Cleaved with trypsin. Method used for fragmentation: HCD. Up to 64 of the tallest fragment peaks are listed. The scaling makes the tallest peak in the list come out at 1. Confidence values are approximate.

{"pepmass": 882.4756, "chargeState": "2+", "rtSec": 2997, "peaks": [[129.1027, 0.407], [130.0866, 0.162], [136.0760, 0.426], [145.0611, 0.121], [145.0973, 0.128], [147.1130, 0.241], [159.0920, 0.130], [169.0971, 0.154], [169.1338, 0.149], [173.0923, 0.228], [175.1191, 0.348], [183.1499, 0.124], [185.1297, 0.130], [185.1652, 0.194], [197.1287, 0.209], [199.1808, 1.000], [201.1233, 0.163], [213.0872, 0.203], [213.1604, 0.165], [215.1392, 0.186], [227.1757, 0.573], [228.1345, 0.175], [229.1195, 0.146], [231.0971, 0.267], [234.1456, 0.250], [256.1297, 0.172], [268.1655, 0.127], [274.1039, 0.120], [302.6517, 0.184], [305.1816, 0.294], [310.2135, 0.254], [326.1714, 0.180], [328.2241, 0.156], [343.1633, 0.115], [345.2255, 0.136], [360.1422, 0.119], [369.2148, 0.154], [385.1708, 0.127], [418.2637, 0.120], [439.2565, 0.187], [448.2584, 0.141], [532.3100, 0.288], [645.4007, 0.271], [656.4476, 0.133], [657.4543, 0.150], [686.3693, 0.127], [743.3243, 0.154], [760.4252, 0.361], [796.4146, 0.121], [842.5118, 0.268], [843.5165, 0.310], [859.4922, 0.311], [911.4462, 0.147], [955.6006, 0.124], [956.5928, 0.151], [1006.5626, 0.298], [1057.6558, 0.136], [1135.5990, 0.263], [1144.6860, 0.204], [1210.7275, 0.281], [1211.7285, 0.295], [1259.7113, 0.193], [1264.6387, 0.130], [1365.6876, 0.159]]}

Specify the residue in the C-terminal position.
Residue: lysine (K).

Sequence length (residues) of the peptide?
The peptide is 16 residues long.

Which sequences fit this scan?
IITATEEFVDINIASK
Conf.: almost certain

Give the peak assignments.
y1	147.11
y2	234.15
y3	305.18
y4	418.26
y5	532.31
y6	645.40
y7	760.43
y8	859.49
y9	1006.56
y10	1135.60
y11	1264.64
y12	1365.69
b2	227.18
b3	328.22
y1-H2O	129.10
y1-NH3	130.09
b3-H2O	310.21
a2	199.18
internal-DIN	343.16
internal-TEE	360.14

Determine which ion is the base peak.
At m/z 199.1808 the ion is a2, which denotes the first 2 residues (II), charge 1+, minus CO.